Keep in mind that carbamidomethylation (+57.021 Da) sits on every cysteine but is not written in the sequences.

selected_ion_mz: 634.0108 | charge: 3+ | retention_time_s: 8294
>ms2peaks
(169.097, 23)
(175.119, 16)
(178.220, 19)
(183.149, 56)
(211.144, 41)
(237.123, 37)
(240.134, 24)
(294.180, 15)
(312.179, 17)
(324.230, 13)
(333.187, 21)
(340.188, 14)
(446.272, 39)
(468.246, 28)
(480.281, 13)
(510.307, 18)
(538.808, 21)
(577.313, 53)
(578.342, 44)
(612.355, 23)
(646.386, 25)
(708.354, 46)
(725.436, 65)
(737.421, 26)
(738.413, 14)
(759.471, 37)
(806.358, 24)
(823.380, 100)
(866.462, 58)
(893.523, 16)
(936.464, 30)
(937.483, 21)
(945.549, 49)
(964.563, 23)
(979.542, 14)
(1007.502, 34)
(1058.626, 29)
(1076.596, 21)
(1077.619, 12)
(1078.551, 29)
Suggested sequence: LPKMVGVPAALDMMLTGR
ID confidence: confident, 99%
Modified residues: none | Molecular formula: C83H146N22O22S3 | Intensity explained: 55% | Bond coverage: 10 of 17 | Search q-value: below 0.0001 | Order taken from the database: L1-P2, K3-V7, P8-A9, T16-G17
What each peak is: 169.097 is int PA, 175.119 is y1, 183.149 is a2, 211.144 is b2, 240.134 is int PAA, 333.187 is y3, 446.272 is y4, 468.246 is int PAALD, 577.313 is y5, 612.355 is int PKMVGV, 708.354 is y6, 725.436 is b7, 806.358 is y7-NH3, 823.380 is y7, 893.523 is b9, 936.464 is y8, 964.563 is b10, 1007.502 is y9
Looks chimeric with: IPLWLTGSLLR/2 at m/z 634.89, with 324.230 is b3, 510.307 is b4, 646.386 is y6, 759.471 is y7, 945.549 is y8

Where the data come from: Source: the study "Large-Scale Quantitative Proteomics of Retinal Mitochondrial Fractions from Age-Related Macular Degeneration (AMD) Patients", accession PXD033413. The sample material stems from Homo sapiens. Sample conditions: material: retinal pigment epithelium, organelle-enriched fraction; clinical group: no AMD (Minnesota Grading System stage 1). Proteins were digested with trypsin. Mass spectrometer: Orbitrap Fusion Lumos.